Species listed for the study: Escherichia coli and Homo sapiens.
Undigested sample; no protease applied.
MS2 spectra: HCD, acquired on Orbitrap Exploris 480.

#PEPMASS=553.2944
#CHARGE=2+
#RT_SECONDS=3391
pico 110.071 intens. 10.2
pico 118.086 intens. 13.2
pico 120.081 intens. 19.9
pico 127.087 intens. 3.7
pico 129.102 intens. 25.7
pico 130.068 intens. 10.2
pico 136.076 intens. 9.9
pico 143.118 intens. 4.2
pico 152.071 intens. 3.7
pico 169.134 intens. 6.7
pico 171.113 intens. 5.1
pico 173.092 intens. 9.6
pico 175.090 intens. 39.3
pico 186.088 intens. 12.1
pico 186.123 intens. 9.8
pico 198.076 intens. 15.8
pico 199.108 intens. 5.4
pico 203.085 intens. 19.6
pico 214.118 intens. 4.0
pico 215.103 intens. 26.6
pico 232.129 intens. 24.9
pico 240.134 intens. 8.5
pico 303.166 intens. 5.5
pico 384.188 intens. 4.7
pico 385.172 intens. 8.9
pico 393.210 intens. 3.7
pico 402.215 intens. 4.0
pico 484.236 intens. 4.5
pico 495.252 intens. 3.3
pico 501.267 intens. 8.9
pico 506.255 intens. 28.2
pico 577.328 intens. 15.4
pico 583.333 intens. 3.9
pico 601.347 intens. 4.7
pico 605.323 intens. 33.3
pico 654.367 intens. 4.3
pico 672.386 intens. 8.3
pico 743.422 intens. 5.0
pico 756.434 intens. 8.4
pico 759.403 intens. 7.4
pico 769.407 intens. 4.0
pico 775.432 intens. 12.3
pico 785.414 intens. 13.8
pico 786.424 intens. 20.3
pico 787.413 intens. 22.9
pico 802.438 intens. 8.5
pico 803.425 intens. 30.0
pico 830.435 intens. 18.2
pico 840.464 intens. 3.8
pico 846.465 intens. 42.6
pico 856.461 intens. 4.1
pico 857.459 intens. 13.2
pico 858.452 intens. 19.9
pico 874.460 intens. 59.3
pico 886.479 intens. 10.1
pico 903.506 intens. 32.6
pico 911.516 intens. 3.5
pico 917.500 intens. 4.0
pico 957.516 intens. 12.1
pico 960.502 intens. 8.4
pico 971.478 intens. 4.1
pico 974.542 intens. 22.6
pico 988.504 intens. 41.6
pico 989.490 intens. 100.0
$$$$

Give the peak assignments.
  874.460 b8
  846.465 a8
  988.504 b9
  175.090 a2
  605.323 b5
  903.506 y8
  803.425 b7
  506.255 b4
  215.103 y2-NH3
  232.129 y2
  974.542 y9
  120.081 immonium F
  203.085 b2
  577.328 a5
  785.414 b7-H2O
  118.086 y1
  775.432 a7
  957.516 y9-NH3
  186.088 internal-AN
  886.479 y8-NH3
  173.092 internal-TA
  501.267 y5
  756.434 y7
  960.502 a9
  303.166 y3
  199.108 internal-PT
  171.113 internal-PT-CO
  384.188 internal-PTAN
  484.236 y5-NH3
  971.478 b9-NH3
  214.118 y2-H2O
  402.215 b7^2
  393.210 b7-H2O^2

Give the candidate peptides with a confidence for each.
{"MAFRVPTANV": "almost certain, 99%"}

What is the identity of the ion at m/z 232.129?
The ion y2 gives the peak at m/z 232.129; it corresponds to the last 2 residues (NV), charge 1+.

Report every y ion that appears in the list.
y1, y2, y3, y5, y7, y8 and y9.